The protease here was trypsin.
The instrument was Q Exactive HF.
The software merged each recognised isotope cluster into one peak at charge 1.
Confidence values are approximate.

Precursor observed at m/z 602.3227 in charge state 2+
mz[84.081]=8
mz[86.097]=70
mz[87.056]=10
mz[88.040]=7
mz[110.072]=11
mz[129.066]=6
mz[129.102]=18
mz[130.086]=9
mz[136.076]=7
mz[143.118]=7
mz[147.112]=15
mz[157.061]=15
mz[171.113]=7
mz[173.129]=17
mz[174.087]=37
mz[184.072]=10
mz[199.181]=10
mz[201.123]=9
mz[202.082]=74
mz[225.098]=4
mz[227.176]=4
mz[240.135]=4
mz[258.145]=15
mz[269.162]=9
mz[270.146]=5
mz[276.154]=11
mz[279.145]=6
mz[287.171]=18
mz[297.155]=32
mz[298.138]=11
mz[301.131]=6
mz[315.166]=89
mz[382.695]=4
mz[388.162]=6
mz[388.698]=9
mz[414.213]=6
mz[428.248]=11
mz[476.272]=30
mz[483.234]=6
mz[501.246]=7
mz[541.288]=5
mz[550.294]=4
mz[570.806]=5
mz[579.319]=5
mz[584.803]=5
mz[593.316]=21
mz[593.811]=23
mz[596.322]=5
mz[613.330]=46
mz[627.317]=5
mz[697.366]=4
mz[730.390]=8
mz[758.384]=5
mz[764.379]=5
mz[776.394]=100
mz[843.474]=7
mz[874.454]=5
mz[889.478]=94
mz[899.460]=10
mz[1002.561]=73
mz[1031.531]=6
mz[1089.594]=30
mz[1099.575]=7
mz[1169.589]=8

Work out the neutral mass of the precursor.
Taking the proton mass 1.00728 off the m/z and then multiplying by 2 gives 1202.631 Da.

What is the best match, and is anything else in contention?
1. NSLIYHSIT[+27.9949]K (prob. 90%)

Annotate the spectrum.
84.081	immonium K-NH3
86.097	immonium L/I
87.056	a1
110.072	immonium H
129.102	y1-H2O
130.086	y1-NH3
136.076	immonium Y
147.112	y1
173.129	int(SL-CO)
174.087	a2
184.072	b2-H2O
199.181	int(LI-CO)
201.123	int(SL)
202.082	b2
225.098	int(HS)
227.176	int(LI)
258.145	y2-H2O
276.154	y2
287.171	a3
297.155	b3-H2O
298.138	b3-NH3
301.131	int(YH)
315.166	b3
388.162	int(YHS)
388.698	y6^2
414.213	int(IYH)
428.248	b4
476.272	y4
501.246	int(IYHS)
593.316	precursor-H2O^2
593.811	precursor-NH3^2
613.330	y5
758.384	y6-H2O
776.394	y6
889.478	y7
1002.561	y8
1089.594	y9

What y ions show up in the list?
y1, y2, y4, y5, y6, y7, y8 and y9.

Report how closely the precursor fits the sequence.
We calculate m/z 602.3220, so the error is +1.1 ppm.

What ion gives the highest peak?
What appears at m/z 776.394 is y6, namely the last 6 residues (YHSITK), charge 1+.